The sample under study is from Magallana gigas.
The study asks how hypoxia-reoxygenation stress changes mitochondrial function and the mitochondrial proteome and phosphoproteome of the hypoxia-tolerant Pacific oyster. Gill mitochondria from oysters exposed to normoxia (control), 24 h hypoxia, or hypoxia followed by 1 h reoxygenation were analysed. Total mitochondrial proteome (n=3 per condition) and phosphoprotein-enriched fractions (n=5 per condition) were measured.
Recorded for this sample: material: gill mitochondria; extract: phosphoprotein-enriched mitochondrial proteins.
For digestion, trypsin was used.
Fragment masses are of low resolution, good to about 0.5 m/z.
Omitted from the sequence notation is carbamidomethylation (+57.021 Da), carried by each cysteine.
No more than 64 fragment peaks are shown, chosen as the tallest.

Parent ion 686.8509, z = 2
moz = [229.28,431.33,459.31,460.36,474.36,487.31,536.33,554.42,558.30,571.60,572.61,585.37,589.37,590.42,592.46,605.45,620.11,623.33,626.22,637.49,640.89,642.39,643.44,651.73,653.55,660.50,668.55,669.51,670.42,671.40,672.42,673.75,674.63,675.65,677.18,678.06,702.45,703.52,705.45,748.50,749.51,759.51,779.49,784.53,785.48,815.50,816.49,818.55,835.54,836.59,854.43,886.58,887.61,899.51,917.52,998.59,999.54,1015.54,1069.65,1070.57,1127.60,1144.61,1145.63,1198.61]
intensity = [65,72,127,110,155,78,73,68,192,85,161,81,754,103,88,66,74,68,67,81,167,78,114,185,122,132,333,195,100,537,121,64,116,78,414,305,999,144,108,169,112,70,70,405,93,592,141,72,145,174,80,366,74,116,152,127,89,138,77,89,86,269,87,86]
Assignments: 702.45 [y6], 589.37 [y5], 815.50 [y7], 671.40 [b6], 784.53 [b7], 886.58 [y8], 1144.61 [y10], 558.30 [b5], 474.36 [y4], 703.52 [y6 isotope], 816.49 [y7 isotope], 1015.54 [y9], 459.31 [a4], 998.59 [y9-NH3], 672.42 [b6 isotope], 899.51 [b8], 643.44 [a6], 590.42 [y5 isotope], 785.48 [b7 isotope], 999.54 [y9-NH3 isotope], 1145.63 [y10 isotope], 1127.60 [b10], 1198.61 [b11], 637.49 [y11^2], 487.31 [b4], 887.61 [y8 isotope]
Peptide call: VEEEALIDDLAR
P(correct): 0.99
Other contenders: none close
Mods: none
Chemical formula: C58H97N15O23
Theoretical neutral mass: 1371.6882 Da
Error: -0.7 ppm
Share of listed intensity explained: 56%
Bonds covered: 10 of 11
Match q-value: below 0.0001